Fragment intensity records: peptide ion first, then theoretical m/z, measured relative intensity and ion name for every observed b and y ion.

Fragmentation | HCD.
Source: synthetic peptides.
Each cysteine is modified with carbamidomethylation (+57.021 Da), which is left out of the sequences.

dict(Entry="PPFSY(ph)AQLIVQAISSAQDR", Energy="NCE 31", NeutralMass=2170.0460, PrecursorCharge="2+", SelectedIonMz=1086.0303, mass_to_charge=[175.1190, 195.1128, 290.1459, 342.1812, 418.2045, 429.2133, 489.2416, 576.2736, 663.3057, 672.2429, 743.2800, 776.3897, 847.4268, 871.3386, 975.4854, 984.4227, 1037.5039, 1074.5538, 1097.5067, 1187.6378, 1196.5752, 1300.7219, 1324.6337, 1395.6708, 1428.7805, 1499.8176, 1508.7549, 1742.8473], int=[280, 30, 40, 220, 40, 120, 100, 130, 570, 200, 210, 290, 420, 300, 610, 410, 390, 1000, 410, 670, 250, 350, 110, 80, 300, 140, 90, 40], label=["y1", "b2", "y2", "b3", "y3", "b4", "y4", "y5", "y6", "b5", "b6", "y7", "y8", "b7", "y9", "b8", "y18++", "y10", "b9", "y11", "b10", "y12", "b11", "b12", "y13", "y14", "b13", "y15"])

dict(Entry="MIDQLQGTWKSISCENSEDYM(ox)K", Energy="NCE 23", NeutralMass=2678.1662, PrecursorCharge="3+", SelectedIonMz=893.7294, mass_to_charge=[245.1318, 488.2173, 601.3014, 644.8214, 975.9141, 1031.3986, 1039.9434, 1096.4854, 1218.0281, 1278.4613], int=[400, 400, 400, 200, 1000, 600, 800, 400, 1000, 800], label=["b2", "b4", "b5", "b11++", "y16++", "y8", "y17++", "y18++", "y20++", "y10"])

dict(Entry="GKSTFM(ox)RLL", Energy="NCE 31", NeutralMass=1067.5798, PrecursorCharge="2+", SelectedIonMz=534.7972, mass_to_charge=[132.1019, 186.1237, 273.1557, 401.2871, 412.7078, 469.2498, 506.2864, 548.3225, 695.3909, 796.4386, 883.4706], int=[30, 800, 100, 60, 70, 80, 90, 80, 230, 370, 1000], label=["y1", "b2", "b3", "y3", "b7++", "b8++", "y8++", "y4", "y5", "y6", "y7"])

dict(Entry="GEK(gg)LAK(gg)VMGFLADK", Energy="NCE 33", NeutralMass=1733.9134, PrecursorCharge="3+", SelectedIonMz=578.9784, mass_to_charge=[147.1128, 187.0713, 262.1397, 333.1768, 391.1993, 428.2378, 429.2092, 446.2609, 477.7720, 542.2933, 543.2922, 561.8024, 593.3293, 597.3210, 613.3304, 650.3508, 653.8630, 774.9319, 781.3913, 855.4683, 880.4597, 954.5367, 1122.5975, 1193.6348], int=[120, 100, 210, 260, 50, 70, 220, 210, 40, 160, 30, 90, 140, 50, 230, 990, 30, 70, 1000, 200, 500, 120, 20, 50], label=["y1", "b2", "y2", "y3", "y7++", "b6++", "b3", "y4", "b7++", "b4", "b8++", "y9++", "y5", "y10++", "b5", "y6", "y11++", "y12++", "y7", "b6", "y8", "b7", "y9", "y10"])

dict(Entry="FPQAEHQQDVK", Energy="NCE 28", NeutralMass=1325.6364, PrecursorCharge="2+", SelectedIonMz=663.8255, mass_to_charge=[147.1128, 245.1284, 246.1812, 361.2082, 373.1870, 444.2242, 489.2667, 541.2385, 541.7649, 573.2667, 590.2913, 617.3253, 710.3256, 754.3842, 838.3842, 883.4268, 954.4639, 966.4428, 1081.4697, 1180.5382], int=[150, 110, 500, 40, 70, 60, 40, 200, 190, 90, 1000, 90, 80, 170, 50, 110, 220, 30, 430, 120], label=["y1", "b2", "y2", "y3", "b3", "b4", "y4", "b9++", "y9++", "b5", "y10++", "y5", "b6", "y6", "b7", "y7", "y8", "b8", "b9", "b10"])